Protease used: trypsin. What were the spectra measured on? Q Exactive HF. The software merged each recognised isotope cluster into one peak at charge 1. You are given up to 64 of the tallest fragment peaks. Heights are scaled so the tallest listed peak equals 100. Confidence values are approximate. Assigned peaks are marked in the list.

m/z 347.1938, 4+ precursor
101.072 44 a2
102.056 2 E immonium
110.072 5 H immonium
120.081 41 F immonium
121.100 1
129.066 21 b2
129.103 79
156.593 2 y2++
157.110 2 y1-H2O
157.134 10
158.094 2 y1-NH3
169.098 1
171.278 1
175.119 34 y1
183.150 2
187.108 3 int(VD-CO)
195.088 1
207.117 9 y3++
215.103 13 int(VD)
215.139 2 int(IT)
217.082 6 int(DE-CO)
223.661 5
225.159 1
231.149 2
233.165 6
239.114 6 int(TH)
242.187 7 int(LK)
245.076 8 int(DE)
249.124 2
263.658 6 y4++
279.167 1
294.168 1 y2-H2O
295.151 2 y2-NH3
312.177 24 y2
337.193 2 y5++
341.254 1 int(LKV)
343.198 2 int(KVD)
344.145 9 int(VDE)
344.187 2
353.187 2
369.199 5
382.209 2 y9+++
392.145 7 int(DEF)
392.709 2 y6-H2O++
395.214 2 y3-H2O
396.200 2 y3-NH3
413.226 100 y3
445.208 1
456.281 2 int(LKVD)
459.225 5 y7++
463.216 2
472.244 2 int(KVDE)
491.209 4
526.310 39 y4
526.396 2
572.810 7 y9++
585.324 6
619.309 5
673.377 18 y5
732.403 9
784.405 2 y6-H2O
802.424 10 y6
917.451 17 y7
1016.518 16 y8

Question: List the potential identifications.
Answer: GALKVDEFITHR (confidence 0.99)

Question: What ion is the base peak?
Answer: Identity of m/z 413.226: y3 - the last 3 residues (THR), charge 1+.

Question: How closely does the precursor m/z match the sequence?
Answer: Error -0.1 ppm vs. calculated m/z 347.1939.

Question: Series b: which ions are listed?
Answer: b2.

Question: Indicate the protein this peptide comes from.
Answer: S-(hydroxymethyl)glutathione dehydrogenase (BJF96_g2652, A0A2J8FS23), residues 343 to 354.